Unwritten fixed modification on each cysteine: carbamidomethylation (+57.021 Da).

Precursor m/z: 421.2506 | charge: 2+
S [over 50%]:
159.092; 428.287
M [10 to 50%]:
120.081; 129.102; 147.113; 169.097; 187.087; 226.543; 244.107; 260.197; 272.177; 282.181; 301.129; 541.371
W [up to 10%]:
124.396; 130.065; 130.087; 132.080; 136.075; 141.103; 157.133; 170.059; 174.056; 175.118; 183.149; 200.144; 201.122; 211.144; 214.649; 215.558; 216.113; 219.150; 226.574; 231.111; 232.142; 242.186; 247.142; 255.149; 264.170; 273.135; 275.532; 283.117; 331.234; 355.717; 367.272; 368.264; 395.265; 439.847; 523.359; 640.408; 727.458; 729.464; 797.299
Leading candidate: GGWLPAIK (low) / GGWIPAIK (low)
Precursor neutral mass: 840.487 Da
Fragment matches (first sequence):
| m/z | ion |
|---|---|
| 129.102 | y1-H2O |
| 130.087 | y1-NH3 |
| 141.103 | int(PA-CO) |
| 147.113 | y1 |
| 159.092 | imm. W |
| 169.097 | int(PA) |
| 183.149 | int(LP-CO) |
| 211.144 | int(LP) |
| 214.649 | y4++ |
| 216.113 | int(GW-CO) |
| 242.186 | y2-H2O |
| 244.107 | int(GW) |
| 260.197 | y2 |
| 273.135 | a3 |
| 282.181 | int(LPA) |
| 283.117 | b3-H2O |
| 301.129 | b3 |
| 331.234 | y3 |
| 355.717 | y6-NH3++ |
| 395.265 | int(LPAI) |
| 428.287 | y4 |
| 541.371 | y5 |
| 727.458 | y6 |

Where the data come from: Sample species: Fervidobacterium pennivorans DSM 9078. Conditions of this sample: strain: DSM 9078; genome: CP003260. Cleavage enzyme: trypsin. Instrument: Orbitrap Exploris 480.